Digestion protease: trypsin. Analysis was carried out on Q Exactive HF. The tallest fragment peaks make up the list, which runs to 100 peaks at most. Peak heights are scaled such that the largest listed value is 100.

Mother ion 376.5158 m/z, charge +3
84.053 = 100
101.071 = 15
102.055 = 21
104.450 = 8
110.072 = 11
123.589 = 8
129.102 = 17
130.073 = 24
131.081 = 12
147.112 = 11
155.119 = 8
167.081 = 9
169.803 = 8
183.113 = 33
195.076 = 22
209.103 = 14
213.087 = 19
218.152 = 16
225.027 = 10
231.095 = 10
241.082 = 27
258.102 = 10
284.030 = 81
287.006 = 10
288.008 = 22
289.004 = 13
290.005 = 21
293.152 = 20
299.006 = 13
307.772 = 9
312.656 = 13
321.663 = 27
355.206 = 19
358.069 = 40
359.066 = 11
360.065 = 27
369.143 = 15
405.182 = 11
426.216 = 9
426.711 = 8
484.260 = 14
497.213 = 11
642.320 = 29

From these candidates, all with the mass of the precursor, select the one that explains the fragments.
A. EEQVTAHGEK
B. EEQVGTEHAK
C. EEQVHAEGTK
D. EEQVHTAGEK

B, i.e. EEQVGTEHAK. Count of matched b and y ions: 3 for A, 7 for B, 3 for C and 3 for D.

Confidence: near certain
Fragment annotation: imm(Q) = 101.071 | a1 = 102.055 | imm(H) = 110.072 | y1-H2O = 129.102 | y1 = 147.112 | y2 = 218.152 | a2 = 231.095 | b2-H2O = 241.082 | y5++ = 293.152 | y6-H2O++ = 312.656 | y6++ = 321.663 | y3 = 355.206 | b3-H2O = 369.143 | y8-H2O++ = 426.216 | y8-NH3++ = 426.711 | y4 = 484.260 | y6 = 642.320